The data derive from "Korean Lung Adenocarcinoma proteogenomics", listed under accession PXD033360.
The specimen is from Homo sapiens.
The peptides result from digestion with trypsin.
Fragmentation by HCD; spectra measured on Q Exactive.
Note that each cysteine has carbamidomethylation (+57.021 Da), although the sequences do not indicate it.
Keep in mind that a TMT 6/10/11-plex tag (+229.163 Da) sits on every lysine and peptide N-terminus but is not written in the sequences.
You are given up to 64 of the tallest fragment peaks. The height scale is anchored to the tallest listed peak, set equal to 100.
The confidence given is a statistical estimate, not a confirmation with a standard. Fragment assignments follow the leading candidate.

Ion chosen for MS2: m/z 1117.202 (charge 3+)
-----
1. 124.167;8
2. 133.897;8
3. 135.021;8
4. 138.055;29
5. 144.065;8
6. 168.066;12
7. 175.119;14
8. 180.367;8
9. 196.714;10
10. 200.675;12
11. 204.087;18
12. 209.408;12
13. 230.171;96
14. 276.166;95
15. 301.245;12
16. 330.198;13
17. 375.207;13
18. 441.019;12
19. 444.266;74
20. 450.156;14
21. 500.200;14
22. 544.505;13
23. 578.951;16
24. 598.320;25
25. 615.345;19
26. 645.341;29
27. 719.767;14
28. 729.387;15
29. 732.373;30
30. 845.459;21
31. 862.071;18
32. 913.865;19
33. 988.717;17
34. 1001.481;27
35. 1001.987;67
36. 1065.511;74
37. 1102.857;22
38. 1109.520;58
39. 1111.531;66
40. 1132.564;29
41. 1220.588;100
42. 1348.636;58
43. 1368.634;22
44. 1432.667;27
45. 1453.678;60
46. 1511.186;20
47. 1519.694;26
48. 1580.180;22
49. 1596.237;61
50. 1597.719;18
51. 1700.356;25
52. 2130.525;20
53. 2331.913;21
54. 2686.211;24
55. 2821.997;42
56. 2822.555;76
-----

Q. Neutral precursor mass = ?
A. Neutral mass = 3 × (m/z − 1.00728) = 3348.584 Da.

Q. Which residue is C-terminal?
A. Arginine (R)

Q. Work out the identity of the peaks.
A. y1 +R 175.119, y2 +T 276.166, y5 +PLE 615.345, y6 +N 729.387, y10 1220.588, y12 +PD 1432.667, y13 +S 1519.694, y17++ 1001.481, y19++ +SE 1109.520, y26++ 1453.678, y27++ +D 1511.186, b2 +VD 444.266, b4 +NS 645.341, b5 +S 732.373, b6 +L 845.459, b9 +TGE 1132.564, b11 +SE 1348.636, b18++ 1065.511, y5-NH3 598.320, a1 301.245, precursor-NH3+++ 1111.531, tag ion 230.171

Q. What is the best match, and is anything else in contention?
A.
1. VDNSSLTGESEPQTRSPDFTNENPLETR (0.99)